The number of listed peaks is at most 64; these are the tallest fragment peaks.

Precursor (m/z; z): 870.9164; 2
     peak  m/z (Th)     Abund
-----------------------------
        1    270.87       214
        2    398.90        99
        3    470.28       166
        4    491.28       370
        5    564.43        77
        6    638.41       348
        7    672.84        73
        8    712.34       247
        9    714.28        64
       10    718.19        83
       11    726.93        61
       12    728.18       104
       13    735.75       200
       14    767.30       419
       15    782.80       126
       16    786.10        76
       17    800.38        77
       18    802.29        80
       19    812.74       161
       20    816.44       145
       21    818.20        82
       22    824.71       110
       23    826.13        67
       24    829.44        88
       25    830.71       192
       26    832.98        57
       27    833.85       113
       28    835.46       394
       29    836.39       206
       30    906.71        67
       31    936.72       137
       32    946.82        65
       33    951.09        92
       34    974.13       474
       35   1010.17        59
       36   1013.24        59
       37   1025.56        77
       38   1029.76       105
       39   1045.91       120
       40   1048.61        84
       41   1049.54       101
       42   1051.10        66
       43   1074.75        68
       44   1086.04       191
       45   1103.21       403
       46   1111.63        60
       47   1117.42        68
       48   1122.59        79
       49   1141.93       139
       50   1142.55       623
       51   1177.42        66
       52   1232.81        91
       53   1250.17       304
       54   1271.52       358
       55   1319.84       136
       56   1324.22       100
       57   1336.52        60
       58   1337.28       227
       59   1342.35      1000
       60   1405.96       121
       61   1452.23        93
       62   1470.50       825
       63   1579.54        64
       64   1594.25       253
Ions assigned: y(5) 491.28 | y(6) +F 638.41 | y(7) +E 767.30 | y(9) +M(ox)V 1013.24 | y(10) +E 1142.55 | y(11) +E 1271.52 | y(12) +A 1342.35 | y(13) +Q 1470.50 | y(13)^2 735.75 | b(2) +(cam)-NV 270.87 | b(3) +Q 398.90 | b(4) +A 470.28 | b(6) +EE 728.18 | b(8) +M(ox)V 974.13 | b(9) +E 1103.21 | b(10) +F 1250.17 | b(11) +S 1337.28 | b(14) +SGL 1594.25
Candidate: (cam)-NVQAEEM(ox)VEFSSGLK (moderate)
Neutral mass: 1739.818 Da

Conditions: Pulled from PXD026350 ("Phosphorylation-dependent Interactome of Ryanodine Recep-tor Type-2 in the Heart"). Origin (species): Mus musculus. Sample details: material: heart ventricle lysate. The digest was prepared with trypsin. Spectra from LTQ Orbitrap Discovery, fragmentation method CID. Fragments were measured at unit resolution, so match them within 0.5 m/z.